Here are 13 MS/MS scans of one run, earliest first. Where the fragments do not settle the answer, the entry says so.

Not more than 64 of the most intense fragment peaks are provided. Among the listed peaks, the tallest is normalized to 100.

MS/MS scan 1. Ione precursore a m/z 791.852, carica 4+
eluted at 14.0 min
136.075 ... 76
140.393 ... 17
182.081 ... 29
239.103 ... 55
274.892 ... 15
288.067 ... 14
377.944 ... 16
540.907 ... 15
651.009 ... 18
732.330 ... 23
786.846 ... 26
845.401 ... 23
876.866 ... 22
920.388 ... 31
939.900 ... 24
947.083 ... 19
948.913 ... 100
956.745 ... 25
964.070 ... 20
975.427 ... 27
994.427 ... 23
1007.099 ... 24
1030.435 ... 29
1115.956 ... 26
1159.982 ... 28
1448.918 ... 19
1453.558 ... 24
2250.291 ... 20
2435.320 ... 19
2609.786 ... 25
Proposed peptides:
1. GSGGGSKGGSISGGGYGSGGGKHSSGGGSRGGSSSGGGY as its M+2 isotope: 0.60
Explained peaks: 136.075 immonium Y, 182.081 y(1), 239.103 y(2), 732.330 b(10), 786.846 precursor-H2O++++, 845.401 b(11), 876.866 y(21)++, 920.388 y(22)++, 939.900 y(23)-H2O++, 948.913 y(23)++, 975.427 b(37)+++, 994.427 b(38)+++, 1030.435 y(24)++, 1115.956 y(27)++

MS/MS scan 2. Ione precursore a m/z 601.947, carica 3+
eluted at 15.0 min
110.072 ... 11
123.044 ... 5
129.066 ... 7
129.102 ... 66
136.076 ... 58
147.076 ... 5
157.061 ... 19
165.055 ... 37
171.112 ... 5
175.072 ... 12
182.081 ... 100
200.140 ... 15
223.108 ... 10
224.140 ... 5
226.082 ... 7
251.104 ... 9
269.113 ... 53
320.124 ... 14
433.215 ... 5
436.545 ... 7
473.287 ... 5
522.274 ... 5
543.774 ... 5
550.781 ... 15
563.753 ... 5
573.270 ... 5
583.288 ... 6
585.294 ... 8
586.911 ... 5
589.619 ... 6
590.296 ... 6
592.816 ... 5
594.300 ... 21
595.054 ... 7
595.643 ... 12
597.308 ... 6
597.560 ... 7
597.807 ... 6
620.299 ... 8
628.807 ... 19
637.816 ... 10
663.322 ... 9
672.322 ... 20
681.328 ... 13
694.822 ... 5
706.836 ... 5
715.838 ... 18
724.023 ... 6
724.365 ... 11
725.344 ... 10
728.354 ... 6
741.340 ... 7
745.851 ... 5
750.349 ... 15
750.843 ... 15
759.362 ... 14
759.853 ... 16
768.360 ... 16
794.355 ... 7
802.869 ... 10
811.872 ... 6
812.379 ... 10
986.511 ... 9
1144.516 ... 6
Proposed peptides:
1. AKPR(+14.02)NQGGYGGSSSSSSY: 0.75
Explained peaks: 136.076 immonium Y, 147.076 int. SS-CO, 157.061 int. SS-H2O, 175.072 int. SS, 182.081 y(1), 200.140 b(2), 251.104 y(2)-H2O, 269.113 y(2), 522.274 b(10)++, 550.781 b(11)++, 585.294 b(12)-H2O++, 594.300 b(12)++, 628.807 b(13)-H2O++, 637.816 b(13)++, 672.322 b(14)-H2O++, 681.328 b(14)++, 715.838 b(15)-H2O++, 759.362 b(16)-H2O++, 759.853 b(16)-NH3++, 768.360 b(16)++, 802.869 b(17)-H2O++, 811.872 b(17)++, 812.379 b(17)++ 13C, 986.511 b(9)

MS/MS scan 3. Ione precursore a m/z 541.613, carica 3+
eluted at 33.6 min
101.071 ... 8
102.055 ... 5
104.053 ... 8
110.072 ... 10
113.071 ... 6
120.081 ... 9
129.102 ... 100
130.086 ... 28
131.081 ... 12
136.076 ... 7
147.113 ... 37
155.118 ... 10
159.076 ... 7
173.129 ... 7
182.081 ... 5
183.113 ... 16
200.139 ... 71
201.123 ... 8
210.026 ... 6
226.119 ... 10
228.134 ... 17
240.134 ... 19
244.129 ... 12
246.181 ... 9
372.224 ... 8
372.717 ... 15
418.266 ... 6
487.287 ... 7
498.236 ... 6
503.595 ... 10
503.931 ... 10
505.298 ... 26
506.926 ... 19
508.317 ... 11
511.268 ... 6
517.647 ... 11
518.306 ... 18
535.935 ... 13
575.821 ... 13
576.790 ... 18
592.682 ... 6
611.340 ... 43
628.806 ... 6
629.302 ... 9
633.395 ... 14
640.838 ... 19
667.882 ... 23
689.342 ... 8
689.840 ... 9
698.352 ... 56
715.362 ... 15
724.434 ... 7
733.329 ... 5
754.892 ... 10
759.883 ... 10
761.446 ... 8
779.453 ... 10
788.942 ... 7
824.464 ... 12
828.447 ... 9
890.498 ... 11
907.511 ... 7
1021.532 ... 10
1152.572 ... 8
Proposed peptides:
1. NLDKMMEQKSTAVK: 0.99
Protein: Dihydrolipoyl dehydrogenase, mitochondrial (DLD, P09622)
Residues: 119-132
Explained peaks: 101.071 immonium Q, 102.055 immonium E, 104.053 immonium M, 129.102 y(1)-H2O, 130.086 y(1)-NH3, 147.113 y(1), 200.139 a(2), 201.123 y(4)-NH3++, 228.134 b(2), 244.129 int. DK, 246.181 y(2), 372.224 y(7)-H2O++, 372.717 y(7)-NH3++, 418.266 y(4), 487.287 y(5)-H2O, 503.595 y(13)+++, 503.931 y(13)+++ 13C, 505.298 y(5), 511.268 y(9)++, 535.935 precursor-NH3+++, 576.790 y(10)++, 633.395 y(6), 640.838 y(11)++, 689.840 y(12)-NH3++, 698.352 y(12)++, 733.329 b(6), 754.892 y(13)++, 761.446 y(7), 890.498 y(8), 1021.532 y(9), 1152.572 y(10)

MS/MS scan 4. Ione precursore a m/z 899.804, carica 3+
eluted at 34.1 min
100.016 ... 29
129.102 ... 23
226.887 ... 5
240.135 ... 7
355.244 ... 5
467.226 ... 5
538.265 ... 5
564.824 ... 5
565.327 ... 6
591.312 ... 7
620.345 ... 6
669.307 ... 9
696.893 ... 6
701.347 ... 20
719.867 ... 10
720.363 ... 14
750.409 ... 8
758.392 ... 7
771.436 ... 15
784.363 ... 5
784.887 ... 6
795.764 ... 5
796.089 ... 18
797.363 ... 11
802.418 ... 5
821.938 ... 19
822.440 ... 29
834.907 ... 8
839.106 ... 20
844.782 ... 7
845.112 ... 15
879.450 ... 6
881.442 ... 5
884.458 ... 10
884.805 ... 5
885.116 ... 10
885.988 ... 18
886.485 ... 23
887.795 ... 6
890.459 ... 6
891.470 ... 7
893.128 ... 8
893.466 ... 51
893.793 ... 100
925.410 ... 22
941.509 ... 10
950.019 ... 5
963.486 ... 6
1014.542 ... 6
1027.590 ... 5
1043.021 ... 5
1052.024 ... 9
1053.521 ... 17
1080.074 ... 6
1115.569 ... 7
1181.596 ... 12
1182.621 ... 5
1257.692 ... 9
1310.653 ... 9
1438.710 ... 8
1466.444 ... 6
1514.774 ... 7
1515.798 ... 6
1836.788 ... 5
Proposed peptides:
1. RVVSSIEQKTEGAEKKQQMAREY as its M+2 isotope: 0.99
Protein: 14-3-3 protein zeta/delta (YWHAZ, P63104)
Residues: 60-82
Explained peaks: 355.244 b(3), 467.226 y(3), 538.265 y(4), 564.824 b(10)++, 565.327 b(10)++ 13C, 591.312 y(9)++, 620.345 b(11)-H2O++, 669.307 y(5), 719.867 y(12)++, 720.363 y(12)++ 13C, 771.436 b(7), 797.363 y(6), 821.938 b(15)++, 822.440 b(15)++ 13C, 834.907 y(14)++, 885.988 b(16)++, 886.485 b(16)++ 13C, 893.128 precursor-H2O+++, 893.466 precursor-NH3+++, 893.793 precursor-NH3+++ 13C, 925.410 y(7), 941.509 b(17)-NH3++, 950.019 b(17)++, 1027.590 b(9), 1053.521 y(8), 1181.596 y(9), 1257.692 b(11), 1310.653 y(10), 1438.710 y(12), 1514.774 b(14)

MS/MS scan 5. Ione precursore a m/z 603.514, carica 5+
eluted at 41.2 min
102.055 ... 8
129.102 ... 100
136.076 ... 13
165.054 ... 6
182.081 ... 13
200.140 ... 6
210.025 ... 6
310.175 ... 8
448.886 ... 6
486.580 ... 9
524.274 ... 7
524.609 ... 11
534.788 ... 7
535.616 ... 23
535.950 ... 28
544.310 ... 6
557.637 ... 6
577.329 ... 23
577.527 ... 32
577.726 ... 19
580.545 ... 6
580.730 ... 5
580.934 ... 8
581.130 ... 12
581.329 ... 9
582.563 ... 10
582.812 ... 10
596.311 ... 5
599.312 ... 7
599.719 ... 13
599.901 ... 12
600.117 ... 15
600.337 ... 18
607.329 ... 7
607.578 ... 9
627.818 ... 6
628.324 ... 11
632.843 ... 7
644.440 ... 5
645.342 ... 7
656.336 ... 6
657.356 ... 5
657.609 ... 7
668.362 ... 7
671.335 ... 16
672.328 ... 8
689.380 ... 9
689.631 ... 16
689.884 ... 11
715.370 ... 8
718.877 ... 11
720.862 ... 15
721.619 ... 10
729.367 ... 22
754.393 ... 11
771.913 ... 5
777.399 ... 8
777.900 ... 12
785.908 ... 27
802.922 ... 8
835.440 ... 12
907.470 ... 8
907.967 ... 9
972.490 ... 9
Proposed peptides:
1. KQMARDERNQSIIVSGESGAGKTVSAKY as its M+3 isotope: 0.90
Protein: Unconventional myosin-Va (MYO5A, Q9Y4I1)
Residues: 148-175
Explained peaks: 102.055 immonium E, 136.076 immonium Y, 182.081 y(1), 310.175 y(2), 448.886 b(11)+++, 486.580 b(12)+++, 524.274 b(13)+++, 524.609 b(13)+++ 13C, 534.788 y(11)++, 599.312 y(12)++, 627.818 y(13)++, 628.324 y(13)++ 13C, 668.362 y(6), 671.335 y(14)++, 720.862 y(15)++, 729.367 b(12)++, 785.908 b(13)++, 835.440 b(14)++, 907.470 b(16)++, 907.967 b(16)++ 13C

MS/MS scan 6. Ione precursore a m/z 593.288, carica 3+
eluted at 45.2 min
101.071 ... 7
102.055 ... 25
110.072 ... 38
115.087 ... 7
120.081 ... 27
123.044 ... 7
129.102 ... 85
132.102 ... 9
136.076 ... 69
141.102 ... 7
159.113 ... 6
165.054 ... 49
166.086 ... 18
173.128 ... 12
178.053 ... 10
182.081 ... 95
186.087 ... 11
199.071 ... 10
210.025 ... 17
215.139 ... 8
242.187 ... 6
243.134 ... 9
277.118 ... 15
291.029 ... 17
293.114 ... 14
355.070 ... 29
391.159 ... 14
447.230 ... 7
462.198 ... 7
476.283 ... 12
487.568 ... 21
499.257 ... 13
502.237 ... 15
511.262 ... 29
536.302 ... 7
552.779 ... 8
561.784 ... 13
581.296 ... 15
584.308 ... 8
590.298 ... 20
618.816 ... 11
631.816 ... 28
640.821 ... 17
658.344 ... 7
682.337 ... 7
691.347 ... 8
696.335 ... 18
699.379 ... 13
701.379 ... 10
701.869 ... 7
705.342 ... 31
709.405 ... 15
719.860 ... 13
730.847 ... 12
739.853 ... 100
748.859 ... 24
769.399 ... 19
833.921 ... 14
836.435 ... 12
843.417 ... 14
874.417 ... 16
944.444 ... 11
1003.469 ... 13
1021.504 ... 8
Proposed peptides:
1. RGGLDVTHGQTGTESVY as its M+1 isotope: 0.99
Protein: Rap1 GTPase-activating protein 1 (RAP1GAP, P47736)
Residues: 240-256
Explained peaks: 101.071 immonium Q, 102.055 immonium E, 110.072 immonium H, 136.076 immonium Y, 182.081 y(1), 186.087 int. GQ, 447.230 b(9)++, 499.257 b(5), 511.262 b(10)++, 552.779 b(11)-H2O++, 561.784 b(11)++, 590.298 b(12)++, 631.816 b(13)-H2O++, 640.821 b(13)++, 696.335 b(14)-H2O++, 699.379 b(7), 705.342 b(14)++, 739.853 b(15)-H2O++, 748.859 b(15)++, 836.435 b(8)

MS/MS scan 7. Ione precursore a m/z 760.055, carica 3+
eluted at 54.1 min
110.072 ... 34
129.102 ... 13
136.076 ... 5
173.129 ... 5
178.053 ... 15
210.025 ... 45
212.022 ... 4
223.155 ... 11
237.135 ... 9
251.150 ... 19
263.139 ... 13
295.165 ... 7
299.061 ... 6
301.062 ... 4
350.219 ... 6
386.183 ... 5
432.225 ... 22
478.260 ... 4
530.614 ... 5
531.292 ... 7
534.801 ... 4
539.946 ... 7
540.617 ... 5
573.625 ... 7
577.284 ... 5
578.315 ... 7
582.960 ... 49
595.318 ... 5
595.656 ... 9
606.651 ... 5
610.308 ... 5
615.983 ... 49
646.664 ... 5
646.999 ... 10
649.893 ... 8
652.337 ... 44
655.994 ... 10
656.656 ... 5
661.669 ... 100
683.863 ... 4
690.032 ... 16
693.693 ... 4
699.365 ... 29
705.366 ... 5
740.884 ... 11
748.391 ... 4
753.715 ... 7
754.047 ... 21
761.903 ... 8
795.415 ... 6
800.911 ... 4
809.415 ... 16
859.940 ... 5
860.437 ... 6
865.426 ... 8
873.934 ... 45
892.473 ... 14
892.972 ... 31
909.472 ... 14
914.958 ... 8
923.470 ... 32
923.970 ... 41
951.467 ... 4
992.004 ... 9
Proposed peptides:
1. NRDRTQIALSPNNHEVHIY as its M+1 isotope: 0.99
Protein: Actin-related protein 2/3 complex subunit 1A (ARPC1A, Q92747)
Residues: 17-35
Explained peaks: 110.072 immonium H, 136.076 immonium Y, 295.165 y(2), 350.219 int. VHI, 386.183 b(3), 432.225 y(3), 478.260 b(8)++, 531.292 y(4), 534.801 b(9)++, 578.315 b(10)++, 683.863 b(12)++, 740.884 b(13)++, 753.715 precursor-H2O+++, 754.047 precursor-NH3+++, 800.911 b(14)-NH3++, 809.415 b(14)++, 859.940 y(15)-NH3++, 860.437 y(15)-NH3++ 13C, 865.426 b(15)-NH3++, 873.934 b(15)++, 914.958 b(16)-NH3++, 923.470 b(16)++, 923.970 b(16)++ 13C, 992.004 b(17)++

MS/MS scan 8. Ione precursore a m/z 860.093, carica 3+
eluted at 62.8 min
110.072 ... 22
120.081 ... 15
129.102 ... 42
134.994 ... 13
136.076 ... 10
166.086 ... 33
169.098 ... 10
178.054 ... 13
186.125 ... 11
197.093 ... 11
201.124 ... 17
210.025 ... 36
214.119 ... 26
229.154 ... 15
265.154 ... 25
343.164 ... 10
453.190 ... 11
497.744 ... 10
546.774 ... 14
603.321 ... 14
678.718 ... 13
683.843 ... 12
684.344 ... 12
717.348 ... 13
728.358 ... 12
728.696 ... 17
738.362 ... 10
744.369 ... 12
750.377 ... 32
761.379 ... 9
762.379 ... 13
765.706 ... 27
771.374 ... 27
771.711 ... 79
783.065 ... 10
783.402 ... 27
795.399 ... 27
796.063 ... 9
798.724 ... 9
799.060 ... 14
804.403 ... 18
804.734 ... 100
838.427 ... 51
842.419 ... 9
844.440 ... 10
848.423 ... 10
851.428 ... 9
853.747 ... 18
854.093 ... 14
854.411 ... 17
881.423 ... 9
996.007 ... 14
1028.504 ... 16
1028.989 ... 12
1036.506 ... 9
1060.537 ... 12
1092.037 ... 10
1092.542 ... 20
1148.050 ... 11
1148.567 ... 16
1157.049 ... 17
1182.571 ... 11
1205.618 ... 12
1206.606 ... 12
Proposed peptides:
1. VNEEDHLRVISM(+15.99)QKGGNMKEVF as its M+2 isotope: 0.90
Protein: Creatine kinase B-type (CKB, P12277)
Residues: 229-250
Explained peaks: 110.072 immonium H, 120.081 immonium F, 166.086 y(1), 186.125 a(2), 197.093 b(2)-NH3, 214.119 b(2), 265.154 y(2), 343.164 b(3), 546.774 b(9)++, 603.321 b(10)++, 783.402 y(14)-H2O++, 848.423 b(14)++, 853.747 precursor-NH3+++, 881.423 y(8), 1092.037 b(19)++, 1092.542 b(9), 1148.050 b(20)-NH3++, 1205.618 b(10)

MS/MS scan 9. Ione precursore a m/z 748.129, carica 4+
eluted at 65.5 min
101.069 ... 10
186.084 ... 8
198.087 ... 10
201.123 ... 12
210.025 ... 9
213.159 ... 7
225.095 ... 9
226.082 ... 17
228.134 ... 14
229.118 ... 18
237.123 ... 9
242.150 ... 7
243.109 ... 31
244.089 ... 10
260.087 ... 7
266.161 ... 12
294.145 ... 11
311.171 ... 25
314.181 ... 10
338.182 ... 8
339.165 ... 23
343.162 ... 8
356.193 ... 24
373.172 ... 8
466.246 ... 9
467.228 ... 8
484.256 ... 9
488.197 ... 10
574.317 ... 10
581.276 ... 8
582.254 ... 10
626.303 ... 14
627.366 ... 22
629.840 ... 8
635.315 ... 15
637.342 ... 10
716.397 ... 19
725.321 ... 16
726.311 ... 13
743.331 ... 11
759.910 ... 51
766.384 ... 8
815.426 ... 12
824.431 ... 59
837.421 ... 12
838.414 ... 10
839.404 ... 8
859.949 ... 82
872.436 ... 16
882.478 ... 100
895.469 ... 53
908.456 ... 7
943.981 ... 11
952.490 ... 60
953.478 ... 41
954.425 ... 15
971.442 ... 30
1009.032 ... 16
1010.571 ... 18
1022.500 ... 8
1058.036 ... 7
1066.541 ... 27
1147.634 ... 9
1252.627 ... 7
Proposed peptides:
1. QNIQDGSLDLNAAESGVQHKPSAPQGGRL as its M+2 isotope: 0.99
Protein: Ras-related protein Rab-14 (RAB14, P61106)
Residues: 174-202
Explained peaks: 101.069 a(1), 201.123 int. SL, 225.095 b(2)-H2O, 226.082 b(2)-NH3, 228.134 int. NI, 229.118 int. LD, 242.150 int. IQ, 243.109 b(2), 260.087 int. DGS, 266.161 int. HK, 314.181 y(6)++, 338.182 b(3)-H2O, 339.165 b(3)-NH3, 343.162 int. DLN, 356.193 b(3), 373.172 int. DGSL, 467.228 b(4)-NH3, 574.317 y(11)++, 582.254 b(5)-NH3, 629.840 y(12)-NH3++, 716.397 y(14)++, 725.321 b(7)-H2O, 726.311 b(7)-NH3, 743.331 b(7), 759.910 y(15)++, 815.426 y(16)-H2O++, 824.431 y(16)++, 859.949 y(17)++, 882.478 y(9), 895.469 y(18)++, 943.981 y(19)-NH3++, 952.490 y(19)++, 954.425 b(9)-NH3, 971.442 b(9), 1009.032 y(20)++, 1010.571 y(10), 1058.036 y(21)-NH3++, 1066.541 y(21)++, 1147.634 y(11), 1252.627 y(25)++

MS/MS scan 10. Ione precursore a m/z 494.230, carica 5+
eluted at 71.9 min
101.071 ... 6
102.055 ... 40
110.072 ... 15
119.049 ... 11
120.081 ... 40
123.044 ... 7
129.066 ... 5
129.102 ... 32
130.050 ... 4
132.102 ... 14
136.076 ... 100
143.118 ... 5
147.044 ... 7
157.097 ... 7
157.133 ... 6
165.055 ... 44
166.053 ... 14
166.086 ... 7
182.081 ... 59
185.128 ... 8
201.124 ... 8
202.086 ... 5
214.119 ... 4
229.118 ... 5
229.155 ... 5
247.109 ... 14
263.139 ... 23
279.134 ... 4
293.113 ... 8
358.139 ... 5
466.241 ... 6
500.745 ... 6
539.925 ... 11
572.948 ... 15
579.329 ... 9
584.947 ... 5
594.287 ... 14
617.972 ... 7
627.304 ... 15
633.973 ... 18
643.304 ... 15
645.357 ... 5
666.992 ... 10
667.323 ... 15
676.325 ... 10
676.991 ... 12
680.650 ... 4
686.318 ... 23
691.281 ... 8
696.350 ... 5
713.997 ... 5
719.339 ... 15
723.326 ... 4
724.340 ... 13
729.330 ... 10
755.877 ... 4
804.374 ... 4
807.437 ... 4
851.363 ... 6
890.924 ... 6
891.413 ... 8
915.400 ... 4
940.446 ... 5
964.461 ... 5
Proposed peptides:
1. VGGIKEDTEEHHLRDYFEEY as its M+1 isotope: 0.90
Protein: Heterogeneous nuclear ribonucleoproteins A2/B1 (HNRNPA2B1, P22626)
Residues: 116-135
Explained peaks: 102.055 immonium E, 110.072 immonium H, 120.081 immonium F, 129.102 a(2), 136.076 immonium Y, 157.097 b(2), 182.081 y(1), 214.119 b(3), 293.113 y(2)-H2O, 572.948 b(15)+++, 627.304 b(16)+++, 676.325 b(17)+++, 719.339 b(18)+++, 940.446 b(16)++

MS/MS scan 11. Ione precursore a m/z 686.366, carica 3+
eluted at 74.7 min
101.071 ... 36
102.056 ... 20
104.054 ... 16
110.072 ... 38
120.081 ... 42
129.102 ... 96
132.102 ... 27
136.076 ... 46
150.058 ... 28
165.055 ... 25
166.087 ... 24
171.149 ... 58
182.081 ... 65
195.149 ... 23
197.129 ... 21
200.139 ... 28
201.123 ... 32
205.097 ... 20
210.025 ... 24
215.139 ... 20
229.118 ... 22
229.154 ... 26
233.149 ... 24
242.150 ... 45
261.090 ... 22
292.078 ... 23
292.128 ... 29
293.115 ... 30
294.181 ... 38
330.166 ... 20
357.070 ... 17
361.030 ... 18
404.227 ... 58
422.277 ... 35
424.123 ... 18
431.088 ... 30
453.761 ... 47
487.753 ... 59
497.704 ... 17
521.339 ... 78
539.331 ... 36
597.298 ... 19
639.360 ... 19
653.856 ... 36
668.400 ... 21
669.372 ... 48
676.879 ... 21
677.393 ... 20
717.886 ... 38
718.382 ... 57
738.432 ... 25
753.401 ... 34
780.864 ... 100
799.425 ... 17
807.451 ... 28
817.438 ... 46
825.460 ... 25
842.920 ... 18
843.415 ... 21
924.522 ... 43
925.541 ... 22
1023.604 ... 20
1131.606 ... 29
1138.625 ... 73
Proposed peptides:
1. KKVHEEEIAELQAQIQY as its M+1 isotope: 0.90
Protein: Neurofilament light polypeptide (NEFL, P07196)
Residues: 224-240
Explained peaks: 101.071 immonium Q, 102.056 immonium E, 110.072 immonium H, 129.102 b(2)++, 136.076 immonium Y, 182.081 y(1), 292.128 y(2)-H2O, 293.115 y(2)-NH3, 653.856 b(11)++, 717.886 b(12)++, 718.382 b(12)++ 13C, 753.401 b(13)++, 817.438 b(14)++

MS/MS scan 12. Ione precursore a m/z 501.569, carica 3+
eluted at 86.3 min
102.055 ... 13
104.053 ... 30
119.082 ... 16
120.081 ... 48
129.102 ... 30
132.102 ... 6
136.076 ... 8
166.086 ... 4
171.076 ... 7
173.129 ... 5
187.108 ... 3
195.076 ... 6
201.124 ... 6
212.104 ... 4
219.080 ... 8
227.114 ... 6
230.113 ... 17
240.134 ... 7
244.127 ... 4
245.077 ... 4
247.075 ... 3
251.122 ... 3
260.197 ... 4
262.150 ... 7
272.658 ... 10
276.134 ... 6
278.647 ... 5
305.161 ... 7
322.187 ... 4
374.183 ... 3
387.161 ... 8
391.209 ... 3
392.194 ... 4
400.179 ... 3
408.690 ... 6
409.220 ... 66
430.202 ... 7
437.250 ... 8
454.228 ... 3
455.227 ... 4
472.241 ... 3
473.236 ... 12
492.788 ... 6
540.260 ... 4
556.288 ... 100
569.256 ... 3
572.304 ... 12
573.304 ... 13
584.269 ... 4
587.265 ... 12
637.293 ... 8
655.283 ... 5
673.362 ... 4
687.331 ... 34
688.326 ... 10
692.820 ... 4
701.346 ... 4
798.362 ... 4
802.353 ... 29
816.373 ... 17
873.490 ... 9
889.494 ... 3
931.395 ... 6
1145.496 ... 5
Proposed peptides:
1. TQKDVEDMFSRF: 0.99
Protein: ELAV-like protein 1 (ELAVL1, Q15717)
Residues: 118-129
Explained peaks: 102.055 immonium E, 104.053 immonium M, 120.081 immonium F, 166.086 y(1), 212.104 b(2)-H2O, 219.080 int. DM-CO, 230.113 b(2), 244.127 int. KD, 245.077 int. ED, 247.075 int. DM, 278.647 y(4)++, 305.161 y(2)-NH3, 322.187 y(2), 391.209 y(3)-H2O, 392.194 y(3)-NH3, 400.179 b(7)-NH3++, 408.690 b(7)++, 409.220 y(3), 455.227 b(4)-H2O, 472.241 int. KDVE, 473.236 b(4), 556.288 y(4), 572.304 b(5), 637.293 y(10)++, 687.331 y(5), 692.820 y(11)-NH3++, 701.346 b(6), 798.362 b(7)-H2O, 802.353 y(6), 816.373 b(7), 931.395 y(7), 1145.496 y(9)

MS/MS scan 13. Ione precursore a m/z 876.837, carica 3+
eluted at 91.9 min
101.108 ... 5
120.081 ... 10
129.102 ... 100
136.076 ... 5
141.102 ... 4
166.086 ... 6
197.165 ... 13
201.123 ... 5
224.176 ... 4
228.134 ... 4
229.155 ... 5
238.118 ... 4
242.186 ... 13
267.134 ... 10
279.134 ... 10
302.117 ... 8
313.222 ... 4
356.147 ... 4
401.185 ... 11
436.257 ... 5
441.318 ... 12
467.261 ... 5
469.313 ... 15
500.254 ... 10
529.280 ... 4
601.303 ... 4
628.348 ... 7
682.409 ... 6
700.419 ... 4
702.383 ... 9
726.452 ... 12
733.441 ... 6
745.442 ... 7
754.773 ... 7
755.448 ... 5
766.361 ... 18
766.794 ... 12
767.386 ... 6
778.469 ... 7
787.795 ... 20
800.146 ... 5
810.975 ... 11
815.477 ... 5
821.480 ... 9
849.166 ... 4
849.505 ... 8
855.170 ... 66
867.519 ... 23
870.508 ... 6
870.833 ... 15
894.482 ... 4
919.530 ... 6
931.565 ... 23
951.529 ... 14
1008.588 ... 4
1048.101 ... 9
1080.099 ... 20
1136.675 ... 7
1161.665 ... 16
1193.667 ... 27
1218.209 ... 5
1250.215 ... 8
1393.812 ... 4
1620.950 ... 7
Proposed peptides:
1. KIGGIGTVPVGRVETGVLKPGM(+15.99)VVTF as its M+1 isotope: 0.85
Explained peaks: 101.108 a(1), 120.081 immonium F, 141.102 b(3)-H2O++, 166.086 y(1), 224.176 b(2)-H2O, 228.134 int. IGG, 242.186 b(2), 267.134 y(2), 302.117 int. PGM(+15.99), 401.185 int. PGM(+15.99)V, 441.318 a(5), 469.313 b(5), 500.254 int. PGM(+15.99)VV, 601.303 int. PGM(+15.99)VVT, 682.409 b(14)++, 702.383 y(7)-CH4SO, 726.452 b(8), 810.975 b(17)++, 855.170 precursor-CH4SO+++, 867.519 b(18)++, 870.508 precursor-H2O+++, 870.833 precursor-NH3+++, 894.482 y(8), 919.530 y(18)-CH4SO++, 931.565 b(19)++, 951.529 y(18)++, 1048.101 y(21)-CH4SO++, 1080.099 y(21)++, 1161.665 y(24)-CH4SO++, 1193.667 y(24)++, 1218.209 y(25)-CH4SO++, 1250.215 y(25)++, 1620.950 b(17)

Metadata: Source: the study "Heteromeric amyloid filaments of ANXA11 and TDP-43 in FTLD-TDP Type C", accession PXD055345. The sample was sourced from Homo sapiens. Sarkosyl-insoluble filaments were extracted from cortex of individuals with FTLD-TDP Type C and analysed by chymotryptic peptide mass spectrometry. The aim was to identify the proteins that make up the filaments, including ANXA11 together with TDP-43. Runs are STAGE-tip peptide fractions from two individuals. Recorded for this sample: material: prefrontal cortex, sarkosyl-insoluble filament extract; clinical group: FTLD-TDP type C; extract: sarkosyl-insoluble, chymotrypsin digest; fraction: 3. Proteins were cut into peptides with chymotrypsin. Tandem mass spectra were obtained on Q Exactive Plus by means of HCD fragmentation.